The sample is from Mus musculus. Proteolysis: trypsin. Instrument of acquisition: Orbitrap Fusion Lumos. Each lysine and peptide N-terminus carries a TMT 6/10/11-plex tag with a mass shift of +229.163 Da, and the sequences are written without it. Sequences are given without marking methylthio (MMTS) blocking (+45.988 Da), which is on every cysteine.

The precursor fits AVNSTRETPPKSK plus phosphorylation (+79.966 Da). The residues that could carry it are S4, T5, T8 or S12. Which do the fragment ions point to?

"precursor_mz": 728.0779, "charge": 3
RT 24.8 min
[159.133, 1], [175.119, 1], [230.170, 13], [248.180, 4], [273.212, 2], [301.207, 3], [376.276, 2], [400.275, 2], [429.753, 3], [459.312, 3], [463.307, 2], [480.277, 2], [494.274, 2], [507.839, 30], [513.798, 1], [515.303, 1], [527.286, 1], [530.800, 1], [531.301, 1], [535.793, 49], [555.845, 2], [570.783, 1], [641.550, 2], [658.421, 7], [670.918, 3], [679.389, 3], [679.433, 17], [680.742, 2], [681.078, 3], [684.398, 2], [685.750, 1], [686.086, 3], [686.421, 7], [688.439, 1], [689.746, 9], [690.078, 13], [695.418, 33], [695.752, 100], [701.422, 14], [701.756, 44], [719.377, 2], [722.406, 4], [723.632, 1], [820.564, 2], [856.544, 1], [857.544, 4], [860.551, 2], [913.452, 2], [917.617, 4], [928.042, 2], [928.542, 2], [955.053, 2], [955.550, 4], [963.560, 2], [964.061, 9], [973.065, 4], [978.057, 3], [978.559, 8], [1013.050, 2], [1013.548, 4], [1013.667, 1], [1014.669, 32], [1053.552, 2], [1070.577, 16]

The modification sits at T8, so the peptide is AVNSTRET(ph)PPKSK. b6(2+) at 429.753 and b7(2+) at 494.274 can be explained by T8 but not by T5. Agreement with b6(2+) at 429.753 and b7(2+) at 494.274 is found for T8 but not for S4. Ion(s) y5(2+) at 507.839, y4 at 917.617 and y5 at 1014.669: match for T8, no match for S12.

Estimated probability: 99%
Labelled peaks: 230.170 -> whole tag | 273.212 -> a1 | 301.207 -> b1 | 376.276 -> y1 | 400.275 -> b2 | 429.753 -> b6(2+) | 459.312 -> y4(2+) | 463.307 -> y2 | 494.274 -> b7(2+) | 507.839 -> y5(2+) | 535.793 -> b8-H3PO4(2+) | 695.418 -> parent-H3PO4(3+) | 722.406 -> parent-NH3(3+) | 820.564 -> y3 | 917.617 -> y4 | 1014.669 -> y5 | 1070.577 -> b8-H3PO4